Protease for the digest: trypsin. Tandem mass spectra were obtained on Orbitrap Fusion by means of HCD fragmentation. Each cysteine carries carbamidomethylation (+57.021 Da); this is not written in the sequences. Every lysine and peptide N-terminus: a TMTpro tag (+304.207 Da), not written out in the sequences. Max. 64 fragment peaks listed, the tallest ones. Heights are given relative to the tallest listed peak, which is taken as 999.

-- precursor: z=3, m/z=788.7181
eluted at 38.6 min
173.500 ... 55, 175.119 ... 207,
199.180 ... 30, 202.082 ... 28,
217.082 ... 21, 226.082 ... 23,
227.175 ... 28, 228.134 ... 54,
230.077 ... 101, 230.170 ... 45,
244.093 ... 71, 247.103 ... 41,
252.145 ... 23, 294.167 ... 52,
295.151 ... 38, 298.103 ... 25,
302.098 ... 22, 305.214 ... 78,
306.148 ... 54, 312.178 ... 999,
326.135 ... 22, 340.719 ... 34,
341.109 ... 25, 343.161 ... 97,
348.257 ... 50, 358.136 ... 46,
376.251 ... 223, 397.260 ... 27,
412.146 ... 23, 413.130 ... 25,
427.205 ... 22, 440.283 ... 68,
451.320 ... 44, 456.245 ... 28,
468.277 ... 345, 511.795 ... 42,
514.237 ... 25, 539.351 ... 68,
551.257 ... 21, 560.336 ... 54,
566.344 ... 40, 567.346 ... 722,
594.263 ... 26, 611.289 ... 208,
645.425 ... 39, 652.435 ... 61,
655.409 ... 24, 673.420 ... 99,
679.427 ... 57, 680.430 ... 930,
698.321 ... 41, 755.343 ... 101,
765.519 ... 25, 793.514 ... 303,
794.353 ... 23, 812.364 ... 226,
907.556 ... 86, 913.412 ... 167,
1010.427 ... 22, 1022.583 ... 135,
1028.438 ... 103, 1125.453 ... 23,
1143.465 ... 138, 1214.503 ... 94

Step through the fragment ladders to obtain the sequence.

Neutral mass 2363.132 Da (precursor m/z 788.7181, 3+).

y series, read from the C-terminus, beginning at water plus a proton (19.018):
y1 175.119: +156.101 = R
y2 312.178: +137.059 = H
y3 427.205: +115.027 = D
y4 514.237: +87.032 = S
y5 611.289: +97.052 = P
y6 698.321: +87.032 = S
y7 755.343: +57.022 = G
y8 812.364: +57.021 = G
y9 913.412: +101.048 = T
y10 1028.438: +115.026 = D
y11 1143.465: +115.027 = D
y12 1214.503: +71.038 = A
Spacing between the final y ion and MH+: 1149.64 = an open gap

Reading from the N-terminal end, the b series starts at a proton (1.007):
b1 468.277: +467.270 = Y with the terminal +304.21
b2 567.346: +99.069 = V
b3 680.430: +113.084 = L/I
b4 793.514: +113.084 = L/I
b5 907.556: +114.042 = N
b6 1022.583: +115.027 = D

The complement of y 1214.503 lies 128.06 from b 1022.583: Q

The peptide in the match is YVLLNDQADDTGGSPSDHR, at 2363.131 Da by calculation. The masses do not tell L from I, so that choice is not read from the ladders.

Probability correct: 0.99
Marked peaks:
- y1, 175.119
- y2, 312.178
- y3, 427.205
- y4, 514.237
- y5, 611.289
- y5^2, 306.148
- y6, 698.321
- y7, 755.343
- y8, 812.364
- y9, 913.412
- y10, 1028.438
- y11, 1143.465
- y12, 1214.503
- b1, 468.277
- b2, 567.346
- b3, 680.430
- b4, 793.514
- b5, 907.556
- b6, 1022.583
- y2-H2O, 294.167
- y2-NH3, 295.151
- y5-NH3, 594.263
- y8-H2O, 794.353
- y10-H2O, 1010.427
- y11-H2O, 1125.453
- a1, 440.283
- a2, 539.351
- a3, 652.435
- a4, 765.519
- internal-LL-CO, 199.180
- internal-GGS, 202.082
- internal-DT, 217.082
- internal-LL, 227.175
- internal-LN, 228.134
- internal-ND, 230.077
- internal-DQ, 244.093
- internal-ADD, 302.098
- internal-LND, 343.161
- internal-NDQ, 358.136
- internal-LLND, 456.245
- whole tag, 305.214